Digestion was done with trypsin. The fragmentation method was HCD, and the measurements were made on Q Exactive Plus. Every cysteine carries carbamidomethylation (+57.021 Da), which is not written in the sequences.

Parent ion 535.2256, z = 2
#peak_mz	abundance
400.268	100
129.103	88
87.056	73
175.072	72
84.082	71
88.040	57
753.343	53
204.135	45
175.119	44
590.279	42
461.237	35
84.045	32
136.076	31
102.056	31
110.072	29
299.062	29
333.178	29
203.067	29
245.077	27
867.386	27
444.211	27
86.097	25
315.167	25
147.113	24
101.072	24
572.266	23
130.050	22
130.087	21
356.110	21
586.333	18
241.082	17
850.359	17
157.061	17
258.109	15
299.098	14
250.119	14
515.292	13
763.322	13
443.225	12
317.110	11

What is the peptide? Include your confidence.
DSNYEQEGK
Probability: 0.99

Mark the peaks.
- 84.045: imm E-H2O
- 84.082: imm K-NH3
- 87.056: imm N
- 88.040: a1
- 101.072: imm Q
- 102.056: imm E
- 129.103: y1-H2O
- 130.087: y1-NH3
- 136.076: imm Y
- 147.113: y1
- 175.072: a2
- 203.067: b2
- 204.135: y2
- 258.109: int EQ
- 299.098: b3-H2O
- 315.167: y3-H2O
- 317.110: b3
- 333.178: y3
- 443.225: y4-H2O
- 444.211: y4-NH3
- 461.237: y4
- 572.266: y5-H2O
- 590.279: y5
- 753.343: y6
- 850.359: y7-NH3
- 867.386: y7

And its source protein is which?
Metabotropic glutamate receptor 7 (Grm7, Q68ED2), residues 399 to 407.

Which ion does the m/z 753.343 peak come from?
Ion y6 is the peak at m/z 753.343: the last 6 residues (YEQEGK), charge 1+.

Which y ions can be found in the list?
y1, y2, y3, y4, y5, y6 and y7.